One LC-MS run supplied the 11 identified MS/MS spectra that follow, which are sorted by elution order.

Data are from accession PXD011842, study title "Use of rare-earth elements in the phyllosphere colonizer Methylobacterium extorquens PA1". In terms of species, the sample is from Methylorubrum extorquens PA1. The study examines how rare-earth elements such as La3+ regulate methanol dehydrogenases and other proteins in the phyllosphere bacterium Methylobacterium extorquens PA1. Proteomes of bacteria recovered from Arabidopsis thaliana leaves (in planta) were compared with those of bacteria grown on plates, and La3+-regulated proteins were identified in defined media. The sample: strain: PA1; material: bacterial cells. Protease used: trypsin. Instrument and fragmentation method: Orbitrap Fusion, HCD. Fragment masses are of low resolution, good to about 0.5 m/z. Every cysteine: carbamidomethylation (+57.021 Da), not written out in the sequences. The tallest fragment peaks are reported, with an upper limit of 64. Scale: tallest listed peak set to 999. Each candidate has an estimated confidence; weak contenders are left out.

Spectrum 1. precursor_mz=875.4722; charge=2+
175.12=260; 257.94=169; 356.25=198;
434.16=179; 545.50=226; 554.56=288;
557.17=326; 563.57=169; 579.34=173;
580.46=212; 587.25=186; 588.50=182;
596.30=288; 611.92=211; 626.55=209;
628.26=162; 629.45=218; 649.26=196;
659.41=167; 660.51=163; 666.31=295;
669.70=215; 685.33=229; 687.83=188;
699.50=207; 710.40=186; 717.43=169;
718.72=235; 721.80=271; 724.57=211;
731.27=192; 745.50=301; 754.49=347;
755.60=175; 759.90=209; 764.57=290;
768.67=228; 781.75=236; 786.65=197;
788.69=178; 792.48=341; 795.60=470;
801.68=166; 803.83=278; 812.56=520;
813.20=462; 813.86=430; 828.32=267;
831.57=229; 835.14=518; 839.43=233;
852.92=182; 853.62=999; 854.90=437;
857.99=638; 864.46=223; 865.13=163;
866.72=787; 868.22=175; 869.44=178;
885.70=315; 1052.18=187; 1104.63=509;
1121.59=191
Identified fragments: y(1) (175.12), b(4) (356.25), y(5)-NH3 (579.34), y(5) (596.30), y(12)^2+ (611.92), b(7) (629.45), precursor-H2O^2+ (866.72), y(11) (1121.59)
Plausible peptides:
1) LGANTATPTAANAPARPR (0.90)
Elemental formula: C73H124N26O24; Calculated mass: 1748.9282 Da; Mass error: +1.0 ppm; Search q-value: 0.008; Measured neutral mass: 1748.930 Da

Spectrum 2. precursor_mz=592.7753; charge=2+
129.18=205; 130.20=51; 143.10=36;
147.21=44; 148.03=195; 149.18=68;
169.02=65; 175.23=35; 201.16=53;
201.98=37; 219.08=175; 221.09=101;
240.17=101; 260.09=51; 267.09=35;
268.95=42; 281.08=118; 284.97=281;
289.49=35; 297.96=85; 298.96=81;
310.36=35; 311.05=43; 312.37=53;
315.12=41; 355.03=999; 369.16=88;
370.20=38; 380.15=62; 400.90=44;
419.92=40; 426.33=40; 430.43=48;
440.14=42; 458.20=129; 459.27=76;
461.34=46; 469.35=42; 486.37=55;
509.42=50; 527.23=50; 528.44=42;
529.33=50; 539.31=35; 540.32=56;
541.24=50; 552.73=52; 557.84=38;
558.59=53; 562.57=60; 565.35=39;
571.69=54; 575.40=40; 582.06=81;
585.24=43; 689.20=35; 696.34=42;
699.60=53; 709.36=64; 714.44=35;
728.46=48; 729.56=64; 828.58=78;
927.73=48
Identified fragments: y(1) (148.03), y(2) (219.08), b(3)-NH3 (281.08), b(3) (297.96), b(4) (369.16), y(5) (458.20), y(6) (529.33), b(8)-H2O (709.36)
Plausible peptides:
1) AEPAAESAPAAAE (0.90)
Elemental formula: C49H77N13O21; Calculated mass: 1183.5357 Da; Mass error: +0.3 ppm; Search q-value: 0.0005; Measured neutral mass: 1183.536 Da

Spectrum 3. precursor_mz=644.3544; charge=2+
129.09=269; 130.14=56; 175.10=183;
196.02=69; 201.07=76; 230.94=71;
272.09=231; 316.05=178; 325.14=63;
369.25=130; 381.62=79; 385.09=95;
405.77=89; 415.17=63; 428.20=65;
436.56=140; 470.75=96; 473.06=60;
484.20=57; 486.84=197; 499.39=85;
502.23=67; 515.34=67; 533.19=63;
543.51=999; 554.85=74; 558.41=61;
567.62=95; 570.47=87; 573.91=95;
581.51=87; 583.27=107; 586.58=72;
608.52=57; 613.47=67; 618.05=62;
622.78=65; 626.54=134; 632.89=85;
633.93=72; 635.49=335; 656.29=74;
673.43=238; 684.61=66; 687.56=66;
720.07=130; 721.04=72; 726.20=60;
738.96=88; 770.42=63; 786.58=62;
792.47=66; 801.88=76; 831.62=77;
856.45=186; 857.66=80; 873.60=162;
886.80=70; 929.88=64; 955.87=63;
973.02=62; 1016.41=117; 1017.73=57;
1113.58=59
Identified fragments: y(1) or a(2) (175.10), y(2) (272.09), b(3) (316.05), b(4) (415.17), y(3) (428.20), b(5)-H2O (484.20), y(9)^2+ (486.84), y(4) (499.39), b(5) (502.23), y(10)^2+ (543.51), precursor-H2O^2+ (635.49), y(6)-NH3 (656.29), y(6) (673.43), y(7) (786.58), y(8)-NH3 (856.45), y(8) (873.60), b(10) (1016.41), b(11) (1113.58)
Plausible peptides:
1) SDIVSISSARPR (0.99)
Elemental formula: C53H94N18O19; Calculated mass: 1286.6943 Da; Mass error: -0.0 ppm; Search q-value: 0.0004; Measured neutral mass: 1286.694 Da

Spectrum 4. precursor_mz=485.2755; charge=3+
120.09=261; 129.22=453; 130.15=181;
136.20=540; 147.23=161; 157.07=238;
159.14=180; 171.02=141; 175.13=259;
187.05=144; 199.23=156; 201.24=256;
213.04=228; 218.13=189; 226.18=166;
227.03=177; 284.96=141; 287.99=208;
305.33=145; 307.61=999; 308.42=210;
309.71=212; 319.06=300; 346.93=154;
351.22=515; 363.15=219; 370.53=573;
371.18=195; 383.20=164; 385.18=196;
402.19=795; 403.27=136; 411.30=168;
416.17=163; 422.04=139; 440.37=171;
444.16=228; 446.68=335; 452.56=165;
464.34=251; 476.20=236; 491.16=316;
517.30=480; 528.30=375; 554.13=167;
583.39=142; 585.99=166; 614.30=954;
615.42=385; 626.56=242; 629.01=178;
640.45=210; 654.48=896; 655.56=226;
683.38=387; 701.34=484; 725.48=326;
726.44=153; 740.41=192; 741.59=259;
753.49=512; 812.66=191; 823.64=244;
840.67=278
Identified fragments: y(1) (175.13), a(2) (199.23), y(7)^2+ (351.22), b(3) (383.20), y(4) (402.19), y(4) 13C (403.27), y(5) (517.30), b(5) (583.39), y(6) (614.30), y(6) 13C (615.42), b(13)^2+ (640.45), b(6) (654.48), b(6) 13C (655.56), y(7) (701.34), b(7) (753.49)
Plausible peptides:
1) ILREAAVSPDGGIR (0.99)
Elemental formula: C62H108N20O20; Calculated mass: 1452.8049 Da; Mass error: -0.1 ppm; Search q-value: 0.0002; Measured neutral mass: 1452.805 Da

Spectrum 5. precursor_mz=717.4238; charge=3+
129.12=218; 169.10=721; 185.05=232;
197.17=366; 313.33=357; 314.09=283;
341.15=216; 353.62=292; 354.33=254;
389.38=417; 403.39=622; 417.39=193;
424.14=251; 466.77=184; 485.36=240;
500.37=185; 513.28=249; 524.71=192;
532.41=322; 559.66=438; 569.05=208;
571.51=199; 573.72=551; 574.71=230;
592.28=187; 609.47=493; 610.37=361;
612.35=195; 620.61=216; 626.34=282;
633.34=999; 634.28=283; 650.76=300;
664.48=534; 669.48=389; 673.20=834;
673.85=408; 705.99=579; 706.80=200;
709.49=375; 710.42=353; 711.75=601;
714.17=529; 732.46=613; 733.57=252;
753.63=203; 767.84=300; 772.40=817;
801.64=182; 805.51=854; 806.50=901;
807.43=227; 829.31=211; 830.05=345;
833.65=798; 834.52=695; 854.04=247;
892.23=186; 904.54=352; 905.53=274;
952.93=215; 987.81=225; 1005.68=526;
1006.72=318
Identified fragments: a(2) or y(1)-H2O (129.12), b(8)^2+ (403.39), y(8)^2+ (417.39), y(5) (532.41), b(18)^3+ (559.66), b(12)^2+ (573.72), b(6) (609.47), y(6) (633.34), y(6) 13C (634.28), y(14)^2+ (673.85), precursor-H2O^3+ (711.75), y(7) (732.46), y(7) 13C (733.57), b(8) (805.51), y(8) (833.65), y(9) (904.54), b(20)^2+ (952.93), y(10) (1005.68), y(10) 13C (1006.72)
Plausible peptides:
1) VGKKPVPVPSGVTATVTGQTVK (0.90)
Elemental formula: C96H168N26O29; Calculated mass: 2149.2471 Da; Mass error: +1.2 ppm; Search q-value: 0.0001; Measured neutral mass: 2149.250 Da

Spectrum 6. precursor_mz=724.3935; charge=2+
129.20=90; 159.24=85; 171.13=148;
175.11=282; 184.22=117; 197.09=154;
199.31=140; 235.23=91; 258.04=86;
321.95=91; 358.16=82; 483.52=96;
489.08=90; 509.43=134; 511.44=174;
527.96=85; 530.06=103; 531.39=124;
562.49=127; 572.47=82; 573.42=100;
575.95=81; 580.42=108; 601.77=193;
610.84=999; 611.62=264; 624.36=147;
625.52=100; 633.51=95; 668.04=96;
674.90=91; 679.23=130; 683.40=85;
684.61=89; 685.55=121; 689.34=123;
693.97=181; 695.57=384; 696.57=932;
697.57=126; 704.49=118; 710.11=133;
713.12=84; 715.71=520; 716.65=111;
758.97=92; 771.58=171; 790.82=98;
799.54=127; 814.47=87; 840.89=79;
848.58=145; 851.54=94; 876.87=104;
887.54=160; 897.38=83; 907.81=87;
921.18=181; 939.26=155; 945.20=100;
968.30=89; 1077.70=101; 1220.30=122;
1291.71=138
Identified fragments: a(1) (129.20), Imm-W (159.24), y(1) (175.11), b(2) (258.04), a(4) (358.16), b(6) (572.47), precursor-H2O^2+ (715.71), b(8)-H2O (814.47), y(12) (1291.71)
Plausible peptides:
1) RTGASVPYWLAAR (0.90)
Elemental formula: C66H102N20O17; Calculated mass: 1446.7732 Da; Mass error: -0.5 ppm; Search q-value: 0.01; Measured neutral mass: 1446.772 Da

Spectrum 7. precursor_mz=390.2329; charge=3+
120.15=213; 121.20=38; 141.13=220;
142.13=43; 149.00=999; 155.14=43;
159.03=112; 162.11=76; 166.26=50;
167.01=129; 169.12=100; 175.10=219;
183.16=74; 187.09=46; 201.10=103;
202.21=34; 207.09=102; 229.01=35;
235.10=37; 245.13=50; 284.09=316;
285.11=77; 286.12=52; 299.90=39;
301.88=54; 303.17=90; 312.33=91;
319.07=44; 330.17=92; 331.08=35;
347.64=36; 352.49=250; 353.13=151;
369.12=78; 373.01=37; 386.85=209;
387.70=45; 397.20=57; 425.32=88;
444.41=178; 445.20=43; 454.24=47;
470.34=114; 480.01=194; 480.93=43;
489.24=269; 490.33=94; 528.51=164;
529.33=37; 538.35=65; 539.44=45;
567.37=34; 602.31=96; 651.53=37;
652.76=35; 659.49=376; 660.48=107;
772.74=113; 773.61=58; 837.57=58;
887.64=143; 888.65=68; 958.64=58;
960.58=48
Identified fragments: Imm-W (159.03), y(1) (175.10), a(2) (183.16), b(6)^2+ (284.09), y(2) (303.17), y(5)^2+ (330.17), y(6)^2+ (386.85), b(4) (397.20), y(7)^2+ (444.41), y(8)^2+ (480.01), y(3) (489.24), y(3) 13C (490.33), y(9)^2+ (528.51), b(6) (567.37), y(4) (602.31), y(5) (659.49), y(5) 13C (660.48), y(6) (772.74), y(6) 13C (773.61), y(7) (887.64), y(7) 13C (888.65), y(8) (958.64)
Plausible peptides:
1) LPADLGLWKR (0.99)
Elemental formula: C55H89N15O13; Calculated mass: 1167.6764 Da; Mass error: +0.4 ppm; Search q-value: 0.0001; Measured neutral mass: 1167.677 Da

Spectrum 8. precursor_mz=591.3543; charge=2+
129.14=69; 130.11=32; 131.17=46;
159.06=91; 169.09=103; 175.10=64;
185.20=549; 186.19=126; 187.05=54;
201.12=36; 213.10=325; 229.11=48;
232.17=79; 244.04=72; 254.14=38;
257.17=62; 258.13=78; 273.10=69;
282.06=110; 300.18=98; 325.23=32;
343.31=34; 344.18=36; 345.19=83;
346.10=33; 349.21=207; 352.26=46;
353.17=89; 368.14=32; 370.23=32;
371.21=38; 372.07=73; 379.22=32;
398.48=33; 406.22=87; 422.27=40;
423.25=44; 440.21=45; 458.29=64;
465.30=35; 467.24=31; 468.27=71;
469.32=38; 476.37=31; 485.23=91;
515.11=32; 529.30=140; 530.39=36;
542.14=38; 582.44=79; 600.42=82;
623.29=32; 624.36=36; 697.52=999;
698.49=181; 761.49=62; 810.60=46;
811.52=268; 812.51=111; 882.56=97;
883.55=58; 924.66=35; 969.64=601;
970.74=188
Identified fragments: y(1)-H2O (129.14), a(2) (185.20), b(2) (213.10), a(3) (300.18), y(3)-H2O (325.23), y(3) (343.31), y(5)-NH3 (468.27), y(5) (485.23), b(7) (697.52), a(9) (811.52), y(10) (969.64), y(10) 13C (970.74)
Plausible peptides:
1) VIDRVGGAAPVK (0.98)
Elemental formula: C52H92N16O15; Calculated mass: 1180.6928 Da; Mass error: +1.0 ppm; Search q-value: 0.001; Measured neutral mass: 1180.694 Da

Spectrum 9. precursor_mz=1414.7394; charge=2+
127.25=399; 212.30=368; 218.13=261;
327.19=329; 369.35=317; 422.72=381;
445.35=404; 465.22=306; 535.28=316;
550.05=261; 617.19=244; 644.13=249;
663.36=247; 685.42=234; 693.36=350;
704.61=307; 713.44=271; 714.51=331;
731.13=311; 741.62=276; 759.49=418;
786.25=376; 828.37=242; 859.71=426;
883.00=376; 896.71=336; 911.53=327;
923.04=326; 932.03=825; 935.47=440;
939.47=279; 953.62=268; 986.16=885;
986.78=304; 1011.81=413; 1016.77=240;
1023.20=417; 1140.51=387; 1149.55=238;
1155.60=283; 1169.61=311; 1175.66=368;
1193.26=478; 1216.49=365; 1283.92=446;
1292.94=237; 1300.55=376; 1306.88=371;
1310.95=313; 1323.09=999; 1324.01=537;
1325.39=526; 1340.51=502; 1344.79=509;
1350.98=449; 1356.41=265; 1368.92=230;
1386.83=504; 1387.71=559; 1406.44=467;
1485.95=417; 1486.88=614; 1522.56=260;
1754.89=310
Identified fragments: y(2) (218.13), b(4) (445.35), b(8)-H2O (741.62), b(8) (759.49), y(19)^2+ (986.16), y(23)^2+ (1149.55), y(11) (1216.49), y(26)^2+ (1323.09), y(13)-H2O (1368.92), y(13) (1386.83), y(14) (1485.95)
Plausible peptides:
1) AIMESGGLVSDAIVVGIVADRIEEADAK (0.90)
Elemental formula: C121H206N32O43S; Calculated mass: 2827.4637 Da; Mass error: +0.2 ppm; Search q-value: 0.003; Measured neutral mass: 2827.464 Da

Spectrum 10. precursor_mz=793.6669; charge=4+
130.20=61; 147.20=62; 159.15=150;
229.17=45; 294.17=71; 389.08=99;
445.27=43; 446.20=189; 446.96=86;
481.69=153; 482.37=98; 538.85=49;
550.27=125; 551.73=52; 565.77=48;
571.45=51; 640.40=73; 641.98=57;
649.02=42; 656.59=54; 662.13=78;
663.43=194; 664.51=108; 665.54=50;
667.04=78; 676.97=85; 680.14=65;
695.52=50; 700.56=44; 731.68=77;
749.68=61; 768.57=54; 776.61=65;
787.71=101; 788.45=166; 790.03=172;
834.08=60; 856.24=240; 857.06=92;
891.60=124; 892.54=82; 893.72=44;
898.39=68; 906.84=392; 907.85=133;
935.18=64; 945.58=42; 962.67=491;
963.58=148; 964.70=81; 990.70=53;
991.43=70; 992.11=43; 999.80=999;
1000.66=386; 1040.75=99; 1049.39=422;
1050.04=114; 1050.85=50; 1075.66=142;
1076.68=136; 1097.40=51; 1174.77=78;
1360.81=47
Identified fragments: y(1)-NH3 (130.20), y(1) (147.20), Imm-W (159.15), y(2) (294.17), b(7)^2+ (389.08), b(8)^2+ (446.20), b(9)^2+ (481.69), b(5) (550.27), y(11)^2+ (662.13), b(6) (663.43), b(6) 13C (664.51), b(7) (776.61), y(14)^2+ (856.24), b(8) (891.60), b(8) 13C (892.54), y(15)^2+ (906.84), b(9) (962.67), b(9) 13C (963.58), y(16)-H2O^2+ (990.70), y(16)^2+ (999.80), y(17)^2+ (1049.39), b(10) (1075.66), b(11) (1174.77), b(12) (1360.81)
Plausible peptides:
1) LHDLAILDALVWTCDLDREAIETTLFK (0.99)
Elemental formula: C143H227N35O44S; Calculated mass: 3170.6322 Da; Mass error: +2.0 ppm; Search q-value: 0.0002; Measured neutral mass: 3170.638 Da

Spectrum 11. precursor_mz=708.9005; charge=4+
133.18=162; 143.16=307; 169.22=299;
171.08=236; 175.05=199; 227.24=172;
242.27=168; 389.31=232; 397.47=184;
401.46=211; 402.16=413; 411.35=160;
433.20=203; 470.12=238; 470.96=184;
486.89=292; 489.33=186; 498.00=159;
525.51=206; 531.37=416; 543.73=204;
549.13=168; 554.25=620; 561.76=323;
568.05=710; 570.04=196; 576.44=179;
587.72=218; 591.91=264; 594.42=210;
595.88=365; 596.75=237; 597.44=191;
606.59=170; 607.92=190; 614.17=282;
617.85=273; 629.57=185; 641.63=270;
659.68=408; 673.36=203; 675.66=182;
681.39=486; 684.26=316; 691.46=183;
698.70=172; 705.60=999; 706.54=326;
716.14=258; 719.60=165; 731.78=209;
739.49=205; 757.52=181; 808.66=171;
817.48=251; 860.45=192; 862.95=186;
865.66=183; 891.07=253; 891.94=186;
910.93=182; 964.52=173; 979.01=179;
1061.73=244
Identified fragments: b(2) (227.24), y(11)^2+ (531.37), y(14)^2+ (673.36), y(10) (964.52), y(11) (1061.73)
Plausible peptides:
1) LLELLDEGVAPPAAVIGIPVGFVGAAESK (0.90)
Elemental formula: C131H214N30O39; Calculated mass: 2831.5684 Da; Mass error: +1.6 ppm; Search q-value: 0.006; Measured neutral mass: 2831.573 Da